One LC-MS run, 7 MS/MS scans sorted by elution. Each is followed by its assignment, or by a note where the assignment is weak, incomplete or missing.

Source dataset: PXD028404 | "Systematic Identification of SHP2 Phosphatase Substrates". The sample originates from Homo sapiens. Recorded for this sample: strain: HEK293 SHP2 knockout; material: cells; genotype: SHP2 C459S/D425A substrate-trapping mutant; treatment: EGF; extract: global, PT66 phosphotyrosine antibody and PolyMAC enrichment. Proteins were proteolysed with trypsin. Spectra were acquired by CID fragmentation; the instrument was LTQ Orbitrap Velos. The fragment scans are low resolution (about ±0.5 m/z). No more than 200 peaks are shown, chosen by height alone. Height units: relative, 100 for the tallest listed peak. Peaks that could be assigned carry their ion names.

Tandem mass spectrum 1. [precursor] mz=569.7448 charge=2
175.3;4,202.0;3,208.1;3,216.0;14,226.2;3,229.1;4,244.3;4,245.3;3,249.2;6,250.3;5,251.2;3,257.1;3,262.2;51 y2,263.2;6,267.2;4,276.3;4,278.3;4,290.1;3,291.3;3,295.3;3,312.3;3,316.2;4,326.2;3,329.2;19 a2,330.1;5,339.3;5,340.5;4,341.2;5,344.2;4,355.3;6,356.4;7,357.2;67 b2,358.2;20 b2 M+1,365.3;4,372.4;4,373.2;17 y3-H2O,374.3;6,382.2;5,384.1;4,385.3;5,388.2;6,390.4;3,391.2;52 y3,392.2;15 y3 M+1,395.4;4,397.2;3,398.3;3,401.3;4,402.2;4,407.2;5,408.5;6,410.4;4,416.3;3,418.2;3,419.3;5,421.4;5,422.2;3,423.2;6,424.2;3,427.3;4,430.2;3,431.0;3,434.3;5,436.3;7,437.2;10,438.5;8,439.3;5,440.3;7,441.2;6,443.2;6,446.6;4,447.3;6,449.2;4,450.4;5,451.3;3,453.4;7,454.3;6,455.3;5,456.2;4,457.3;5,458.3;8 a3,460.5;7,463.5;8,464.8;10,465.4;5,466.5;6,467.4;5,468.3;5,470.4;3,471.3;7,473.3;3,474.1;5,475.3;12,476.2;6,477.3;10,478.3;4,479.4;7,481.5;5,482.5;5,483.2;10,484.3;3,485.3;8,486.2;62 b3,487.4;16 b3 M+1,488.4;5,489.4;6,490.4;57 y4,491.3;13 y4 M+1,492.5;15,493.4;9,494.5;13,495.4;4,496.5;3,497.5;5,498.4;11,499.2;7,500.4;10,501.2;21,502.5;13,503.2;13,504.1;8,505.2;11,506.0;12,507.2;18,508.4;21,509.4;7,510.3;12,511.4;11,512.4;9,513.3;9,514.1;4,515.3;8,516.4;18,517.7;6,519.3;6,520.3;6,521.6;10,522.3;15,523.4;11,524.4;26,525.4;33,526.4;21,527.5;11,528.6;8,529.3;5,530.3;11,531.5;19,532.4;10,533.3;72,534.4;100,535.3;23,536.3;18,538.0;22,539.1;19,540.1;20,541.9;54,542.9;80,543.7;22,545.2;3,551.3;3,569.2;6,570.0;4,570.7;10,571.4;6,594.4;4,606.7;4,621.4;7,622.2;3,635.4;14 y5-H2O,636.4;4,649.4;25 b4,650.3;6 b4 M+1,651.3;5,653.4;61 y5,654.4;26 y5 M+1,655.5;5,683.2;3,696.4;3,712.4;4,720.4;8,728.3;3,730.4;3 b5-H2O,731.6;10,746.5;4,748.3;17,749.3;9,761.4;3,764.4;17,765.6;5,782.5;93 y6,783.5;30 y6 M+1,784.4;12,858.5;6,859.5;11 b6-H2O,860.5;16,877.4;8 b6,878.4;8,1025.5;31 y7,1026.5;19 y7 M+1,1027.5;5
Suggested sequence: IY(+79.97)EYVESR - 99%
Chemical formula: C48H72N11O19P

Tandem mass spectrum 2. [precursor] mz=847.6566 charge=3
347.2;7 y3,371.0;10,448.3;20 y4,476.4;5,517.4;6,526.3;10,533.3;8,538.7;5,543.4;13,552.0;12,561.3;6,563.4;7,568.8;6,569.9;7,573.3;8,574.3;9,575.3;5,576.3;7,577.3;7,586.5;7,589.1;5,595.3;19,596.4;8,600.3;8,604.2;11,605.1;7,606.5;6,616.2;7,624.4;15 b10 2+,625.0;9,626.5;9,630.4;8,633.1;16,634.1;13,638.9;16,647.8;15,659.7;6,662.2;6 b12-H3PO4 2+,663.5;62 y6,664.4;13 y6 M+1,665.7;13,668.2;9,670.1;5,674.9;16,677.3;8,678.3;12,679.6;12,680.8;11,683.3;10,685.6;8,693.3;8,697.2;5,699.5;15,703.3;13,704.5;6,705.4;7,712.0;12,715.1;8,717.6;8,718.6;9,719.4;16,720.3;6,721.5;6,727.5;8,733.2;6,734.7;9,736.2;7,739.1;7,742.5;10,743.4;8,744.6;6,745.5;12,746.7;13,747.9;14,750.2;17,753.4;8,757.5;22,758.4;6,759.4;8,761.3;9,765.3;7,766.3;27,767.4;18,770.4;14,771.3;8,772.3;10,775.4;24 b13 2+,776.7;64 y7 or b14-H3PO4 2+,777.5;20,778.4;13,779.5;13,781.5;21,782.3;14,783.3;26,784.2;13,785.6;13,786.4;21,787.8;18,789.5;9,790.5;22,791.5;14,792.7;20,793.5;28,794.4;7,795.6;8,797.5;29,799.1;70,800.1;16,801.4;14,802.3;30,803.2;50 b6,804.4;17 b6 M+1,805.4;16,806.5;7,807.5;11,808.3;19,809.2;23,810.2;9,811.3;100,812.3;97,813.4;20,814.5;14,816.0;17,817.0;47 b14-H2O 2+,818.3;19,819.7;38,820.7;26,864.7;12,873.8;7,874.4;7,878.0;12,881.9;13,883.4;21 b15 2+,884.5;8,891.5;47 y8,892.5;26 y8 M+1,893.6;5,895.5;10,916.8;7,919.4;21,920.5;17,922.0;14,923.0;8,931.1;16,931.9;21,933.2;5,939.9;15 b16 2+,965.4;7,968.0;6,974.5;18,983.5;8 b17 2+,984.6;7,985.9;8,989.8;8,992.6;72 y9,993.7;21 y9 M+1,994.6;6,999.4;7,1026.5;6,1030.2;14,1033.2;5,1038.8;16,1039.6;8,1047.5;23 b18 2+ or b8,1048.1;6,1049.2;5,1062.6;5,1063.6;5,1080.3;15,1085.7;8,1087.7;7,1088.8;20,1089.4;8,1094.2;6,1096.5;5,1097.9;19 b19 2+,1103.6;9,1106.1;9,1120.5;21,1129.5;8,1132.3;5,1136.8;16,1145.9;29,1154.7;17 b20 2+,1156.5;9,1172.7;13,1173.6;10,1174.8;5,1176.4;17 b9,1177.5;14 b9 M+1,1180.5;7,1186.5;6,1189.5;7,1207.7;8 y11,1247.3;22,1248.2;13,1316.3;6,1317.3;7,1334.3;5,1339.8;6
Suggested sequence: DS(+79.97)HS(+79.97)SEEDEASSQTDLSQTISK - 35%; alternatively DSHS(+79.97)S(+79.97)EEDEASSQTDLSQTISK - 30%; alternatively DS(+79.97)HSS(+79.97)EEDEASSQTDLSQTISK - 30%

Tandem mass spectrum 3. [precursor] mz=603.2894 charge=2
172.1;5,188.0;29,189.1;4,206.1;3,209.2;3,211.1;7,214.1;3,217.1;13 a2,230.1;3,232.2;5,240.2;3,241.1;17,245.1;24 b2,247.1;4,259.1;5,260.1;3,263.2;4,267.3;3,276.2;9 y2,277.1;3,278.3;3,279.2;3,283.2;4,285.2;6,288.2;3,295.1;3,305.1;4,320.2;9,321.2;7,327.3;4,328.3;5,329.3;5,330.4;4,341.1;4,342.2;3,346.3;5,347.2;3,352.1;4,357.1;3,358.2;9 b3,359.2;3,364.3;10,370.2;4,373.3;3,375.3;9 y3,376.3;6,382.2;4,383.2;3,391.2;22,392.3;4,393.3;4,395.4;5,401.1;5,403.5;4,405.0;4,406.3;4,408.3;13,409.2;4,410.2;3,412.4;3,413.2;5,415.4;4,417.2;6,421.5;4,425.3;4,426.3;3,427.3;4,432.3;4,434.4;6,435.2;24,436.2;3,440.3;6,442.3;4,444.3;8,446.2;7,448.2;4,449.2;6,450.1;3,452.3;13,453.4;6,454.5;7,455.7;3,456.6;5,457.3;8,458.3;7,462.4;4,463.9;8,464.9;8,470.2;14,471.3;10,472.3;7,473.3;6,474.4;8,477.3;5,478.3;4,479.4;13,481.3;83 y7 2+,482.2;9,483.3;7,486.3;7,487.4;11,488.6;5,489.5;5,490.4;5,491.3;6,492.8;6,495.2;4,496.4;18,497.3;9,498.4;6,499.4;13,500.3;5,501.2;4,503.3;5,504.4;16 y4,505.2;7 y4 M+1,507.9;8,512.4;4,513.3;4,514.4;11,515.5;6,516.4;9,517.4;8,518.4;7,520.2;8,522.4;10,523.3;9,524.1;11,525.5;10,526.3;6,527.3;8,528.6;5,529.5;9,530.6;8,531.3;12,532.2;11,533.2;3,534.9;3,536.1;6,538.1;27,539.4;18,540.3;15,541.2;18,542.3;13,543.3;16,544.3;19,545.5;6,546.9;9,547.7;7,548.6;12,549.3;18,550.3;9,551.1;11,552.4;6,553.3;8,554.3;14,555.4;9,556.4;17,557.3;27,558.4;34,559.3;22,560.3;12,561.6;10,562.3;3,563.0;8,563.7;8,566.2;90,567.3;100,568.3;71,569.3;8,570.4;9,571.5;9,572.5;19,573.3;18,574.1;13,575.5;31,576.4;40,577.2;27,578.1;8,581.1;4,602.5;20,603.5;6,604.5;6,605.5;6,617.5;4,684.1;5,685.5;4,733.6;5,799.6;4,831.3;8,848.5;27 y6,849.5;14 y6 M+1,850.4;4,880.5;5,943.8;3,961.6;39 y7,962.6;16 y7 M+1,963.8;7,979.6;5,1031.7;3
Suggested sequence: MLLY(+79.97)TEVTR - 85%
Chemical formula: C50H85N12O18PS

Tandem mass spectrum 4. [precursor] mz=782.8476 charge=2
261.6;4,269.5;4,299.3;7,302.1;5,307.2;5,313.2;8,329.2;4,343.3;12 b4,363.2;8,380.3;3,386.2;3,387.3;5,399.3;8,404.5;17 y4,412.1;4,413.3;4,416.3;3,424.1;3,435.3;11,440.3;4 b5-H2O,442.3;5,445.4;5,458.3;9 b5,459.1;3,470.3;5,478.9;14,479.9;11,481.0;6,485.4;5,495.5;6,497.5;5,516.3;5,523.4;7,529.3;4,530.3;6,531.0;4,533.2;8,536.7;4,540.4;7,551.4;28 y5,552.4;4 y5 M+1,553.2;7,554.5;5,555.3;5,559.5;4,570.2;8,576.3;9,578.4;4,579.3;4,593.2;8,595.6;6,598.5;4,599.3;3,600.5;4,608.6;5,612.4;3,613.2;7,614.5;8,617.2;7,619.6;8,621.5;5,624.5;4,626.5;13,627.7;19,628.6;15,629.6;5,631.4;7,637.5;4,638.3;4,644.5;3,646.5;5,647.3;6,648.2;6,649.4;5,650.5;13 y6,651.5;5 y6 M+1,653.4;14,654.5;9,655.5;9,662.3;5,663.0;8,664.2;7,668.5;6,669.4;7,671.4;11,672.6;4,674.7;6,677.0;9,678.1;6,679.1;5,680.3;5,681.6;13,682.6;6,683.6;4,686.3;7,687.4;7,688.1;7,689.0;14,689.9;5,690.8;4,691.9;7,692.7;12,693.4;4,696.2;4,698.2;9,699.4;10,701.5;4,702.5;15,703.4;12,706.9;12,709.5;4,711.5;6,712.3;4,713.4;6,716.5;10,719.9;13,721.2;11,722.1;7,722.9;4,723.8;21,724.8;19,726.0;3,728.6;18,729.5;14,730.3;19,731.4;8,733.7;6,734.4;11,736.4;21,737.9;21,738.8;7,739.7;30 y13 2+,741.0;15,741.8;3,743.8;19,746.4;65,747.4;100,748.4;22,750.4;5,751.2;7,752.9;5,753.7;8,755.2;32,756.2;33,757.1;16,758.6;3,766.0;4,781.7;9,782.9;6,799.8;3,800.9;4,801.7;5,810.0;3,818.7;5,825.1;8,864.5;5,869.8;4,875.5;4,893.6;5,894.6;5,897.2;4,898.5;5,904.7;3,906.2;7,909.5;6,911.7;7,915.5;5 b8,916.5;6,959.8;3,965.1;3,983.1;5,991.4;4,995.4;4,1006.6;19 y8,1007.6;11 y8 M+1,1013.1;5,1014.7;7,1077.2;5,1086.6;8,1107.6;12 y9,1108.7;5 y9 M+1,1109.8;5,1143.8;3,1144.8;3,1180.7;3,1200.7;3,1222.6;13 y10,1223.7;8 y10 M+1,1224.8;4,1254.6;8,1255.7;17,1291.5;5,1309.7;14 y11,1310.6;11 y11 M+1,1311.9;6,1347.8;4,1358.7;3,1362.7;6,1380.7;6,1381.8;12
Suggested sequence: SPASDTY(+79.97)IVFGEAK - 95%
Chemical formula: C67H102N15O26P

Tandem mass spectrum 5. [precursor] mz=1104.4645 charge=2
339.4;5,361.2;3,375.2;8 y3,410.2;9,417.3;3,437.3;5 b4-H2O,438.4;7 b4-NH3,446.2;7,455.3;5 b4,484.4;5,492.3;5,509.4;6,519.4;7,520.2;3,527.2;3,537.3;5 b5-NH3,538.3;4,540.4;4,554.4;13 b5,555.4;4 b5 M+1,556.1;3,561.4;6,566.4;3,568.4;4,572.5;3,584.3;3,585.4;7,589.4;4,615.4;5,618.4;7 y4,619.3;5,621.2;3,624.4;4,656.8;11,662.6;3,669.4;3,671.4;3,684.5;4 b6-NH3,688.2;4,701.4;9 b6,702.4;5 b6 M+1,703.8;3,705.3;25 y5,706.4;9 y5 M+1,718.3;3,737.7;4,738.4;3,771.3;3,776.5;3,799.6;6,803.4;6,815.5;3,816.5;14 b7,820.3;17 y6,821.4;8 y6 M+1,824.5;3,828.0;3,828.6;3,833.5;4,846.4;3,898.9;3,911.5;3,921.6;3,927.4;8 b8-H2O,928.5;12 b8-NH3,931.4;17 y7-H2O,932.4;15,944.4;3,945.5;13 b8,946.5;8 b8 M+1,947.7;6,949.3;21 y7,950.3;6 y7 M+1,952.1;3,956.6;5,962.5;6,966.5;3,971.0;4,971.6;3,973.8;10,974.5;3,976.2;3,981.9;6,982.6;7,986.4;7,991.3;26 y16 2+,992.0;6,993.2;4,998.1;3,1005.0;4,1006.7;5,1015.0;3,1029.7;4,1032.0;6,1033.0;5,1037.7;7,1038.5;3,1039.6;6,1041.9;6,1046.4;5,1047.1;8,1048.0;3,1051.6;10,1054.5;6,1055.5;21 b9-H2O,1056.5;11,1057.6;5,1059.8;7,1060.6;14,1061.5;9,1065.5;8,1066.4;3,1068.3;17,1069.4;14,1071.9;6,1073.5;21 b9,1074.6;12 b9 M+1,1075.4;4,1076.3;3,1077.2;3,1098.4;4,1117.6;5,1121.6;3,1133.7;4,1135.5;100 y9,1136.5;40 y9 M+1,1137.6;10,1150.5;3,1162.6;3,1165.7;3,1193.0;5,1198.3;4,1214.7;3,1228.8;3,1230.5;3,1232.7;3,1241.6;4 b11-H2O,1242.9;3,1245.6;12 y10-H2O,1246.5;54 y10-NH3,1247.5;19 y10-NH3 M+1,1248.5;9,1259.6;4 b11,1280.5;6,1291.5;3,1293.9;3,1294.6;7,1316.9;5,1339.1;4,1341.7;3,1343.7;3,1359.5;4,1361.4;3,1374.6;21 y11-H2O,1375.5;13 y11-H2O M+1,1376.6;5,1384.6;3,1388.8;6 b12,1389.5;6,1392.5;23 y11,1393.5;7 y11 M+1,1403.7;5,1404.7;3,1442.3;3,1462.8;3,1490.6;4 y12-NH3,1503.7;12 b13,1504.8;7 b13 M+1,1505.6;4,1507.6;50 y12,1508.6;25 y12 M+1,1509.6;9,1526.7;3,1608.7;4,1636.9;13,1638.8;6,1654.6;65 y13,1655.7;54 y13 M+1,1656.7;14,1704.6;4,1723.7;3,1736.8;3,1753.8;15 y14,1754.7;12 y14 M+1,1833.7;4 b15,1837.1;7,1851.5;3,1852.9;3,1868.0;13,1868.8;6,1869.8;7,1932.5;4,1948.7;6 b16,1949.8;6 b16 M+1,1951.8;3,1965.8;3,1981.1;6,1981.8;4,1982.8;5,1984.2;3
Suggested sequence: VQLNVFDEQGEEDSY(+79.97)DLK - 98%
Chemical formula: C92H139N22O39P

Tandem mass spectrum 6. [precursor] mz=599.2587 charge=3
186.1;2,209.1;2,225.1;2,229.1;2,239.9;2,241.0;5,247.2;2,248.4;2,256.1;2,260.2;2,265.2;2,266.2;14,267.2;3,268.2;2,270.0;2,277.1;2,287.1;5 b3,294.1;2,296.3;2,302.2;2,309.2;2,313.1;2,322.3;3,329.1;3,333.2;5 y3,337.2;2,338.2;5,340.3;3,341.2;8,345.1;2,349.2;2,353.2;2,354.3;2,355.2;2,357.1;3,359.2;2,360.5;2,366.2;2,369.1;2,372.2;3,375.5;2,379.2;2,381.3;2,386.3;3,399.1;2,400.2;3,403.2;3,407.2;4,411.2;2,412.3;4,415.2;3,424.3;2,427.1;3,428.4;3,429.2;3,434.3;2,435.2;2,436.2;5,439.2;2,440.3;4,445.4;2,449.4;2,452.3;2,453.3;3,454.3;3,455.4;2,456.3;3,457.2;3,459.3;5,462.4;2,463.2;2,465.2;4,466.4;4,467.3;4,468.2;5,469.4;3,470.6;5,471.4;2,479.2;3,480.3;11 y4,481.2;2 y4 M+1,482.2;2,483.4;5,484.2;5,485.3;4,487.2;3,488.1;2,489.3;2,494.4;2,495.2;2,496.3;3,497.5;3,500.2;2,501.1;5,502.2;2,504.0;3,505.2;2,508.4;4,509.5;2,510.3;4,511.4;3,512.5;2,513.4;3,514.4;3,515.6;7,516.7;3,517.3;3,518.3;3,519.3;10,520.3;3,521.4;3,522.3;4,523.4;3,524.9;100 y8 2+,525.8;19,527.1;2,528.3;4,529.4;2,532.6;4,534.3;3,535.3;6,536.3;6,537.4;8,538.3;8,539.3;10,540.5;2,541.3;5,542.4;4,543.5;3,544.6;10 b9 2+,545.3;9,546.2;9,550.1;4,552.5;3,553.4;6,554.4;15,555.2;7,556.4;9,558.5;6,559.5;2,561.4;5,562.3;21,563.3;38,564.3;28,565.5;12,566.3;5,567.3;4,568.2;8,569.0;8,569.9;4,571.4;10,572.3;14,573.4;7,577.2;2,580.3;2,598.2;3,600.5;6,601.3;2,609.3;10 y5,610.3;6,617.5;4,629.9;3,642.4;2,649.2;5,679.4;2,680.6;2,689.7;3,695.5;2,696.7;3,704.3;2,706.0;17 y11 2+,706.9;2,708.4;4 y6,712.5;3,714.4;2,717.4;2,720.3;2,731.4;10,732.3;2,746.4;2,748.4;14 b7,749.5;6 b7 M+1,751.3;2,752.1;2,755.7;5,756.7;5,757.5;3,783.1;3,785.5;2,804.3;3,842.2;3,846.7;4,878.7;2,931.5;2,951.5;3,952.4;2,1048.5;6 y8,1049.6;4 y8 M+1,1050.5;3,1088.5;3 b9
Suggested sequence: NGDVSQFPY(+79.97)VEFTGR - 99%
Chemical formula: C77H111N20O28P

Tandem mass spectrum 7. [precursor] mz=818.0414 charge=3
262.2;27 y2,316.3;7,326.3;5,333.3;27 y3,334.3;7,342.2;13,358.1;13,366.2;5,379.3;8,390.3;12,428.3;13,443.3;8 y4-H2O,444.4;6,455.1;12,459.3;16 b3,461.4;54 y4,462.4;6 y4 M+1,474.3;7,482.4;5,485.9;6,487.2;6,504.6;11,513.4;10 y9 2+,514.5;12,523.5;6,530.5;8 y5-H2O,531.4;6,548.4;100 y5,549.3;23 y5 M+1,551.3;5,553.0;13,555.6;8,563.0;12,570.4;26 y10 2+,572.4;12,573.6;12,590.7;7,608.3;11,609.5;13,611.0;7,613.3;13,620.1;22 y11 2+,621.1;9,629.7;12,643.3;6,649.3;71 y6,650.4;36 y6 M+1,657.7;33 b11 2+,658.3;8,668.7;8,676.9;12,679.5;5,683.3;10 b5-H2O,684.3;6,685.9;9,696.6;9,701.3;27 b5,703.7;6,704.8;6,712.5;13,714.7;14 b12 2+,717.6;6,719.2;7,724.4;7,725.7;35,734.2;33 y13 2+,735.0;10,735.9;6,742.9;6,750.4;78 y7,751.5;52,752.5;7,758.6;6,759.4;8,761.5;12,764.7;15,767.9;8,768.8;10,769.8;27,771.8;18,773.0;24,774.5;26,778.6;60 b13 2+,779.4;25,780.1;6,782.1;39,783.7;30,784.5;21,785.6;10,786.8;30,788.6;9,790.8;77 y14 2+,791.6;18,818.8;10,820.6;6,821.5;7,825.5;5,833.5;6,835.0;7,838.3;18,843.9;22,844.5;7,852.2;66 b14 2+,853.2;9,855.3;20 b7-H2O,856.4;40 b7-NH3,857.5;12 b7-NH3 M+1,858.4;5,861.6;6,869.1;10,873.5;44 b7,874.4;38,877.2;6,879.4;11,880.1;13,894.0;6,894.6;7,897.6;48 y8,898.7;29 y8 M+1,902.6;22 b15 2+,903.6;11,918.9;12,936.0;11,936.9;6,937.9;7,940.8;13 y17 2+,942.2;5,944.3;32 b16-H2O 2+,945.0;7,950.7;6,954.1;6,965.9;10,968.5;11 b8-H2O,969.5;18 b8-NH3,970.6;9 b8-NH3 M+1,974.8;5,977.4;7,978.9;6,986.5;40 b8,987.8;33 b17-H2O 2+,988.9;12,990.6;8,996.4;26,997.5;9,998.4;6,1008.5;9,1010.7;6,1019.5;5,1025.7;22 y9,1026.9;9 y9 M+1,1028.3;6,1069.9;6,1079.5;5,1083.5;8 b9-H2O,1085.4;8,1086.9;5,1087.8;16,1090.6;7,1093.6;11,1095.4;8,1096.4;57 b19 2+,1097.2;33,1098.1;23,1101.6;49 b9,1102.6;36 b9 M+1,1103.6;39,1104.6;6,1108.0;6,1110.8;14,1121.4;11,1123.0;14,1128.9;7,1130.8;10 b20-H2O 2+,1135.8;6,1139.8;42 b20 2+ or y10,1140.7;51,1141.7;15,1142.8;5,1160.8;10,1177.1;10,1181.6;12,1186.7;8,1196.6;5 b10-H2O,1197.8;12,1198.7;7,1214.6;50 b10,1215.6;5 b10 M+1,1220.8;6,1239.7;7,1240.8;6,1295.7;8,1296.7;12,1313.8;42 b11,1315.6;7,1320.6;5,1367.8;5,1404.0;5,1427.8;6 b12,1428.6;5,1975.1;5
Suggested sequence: NTY(+79.97)NQTALDIVNQFTTSQASR - 98%
Chemical formula: C100H159N30O40P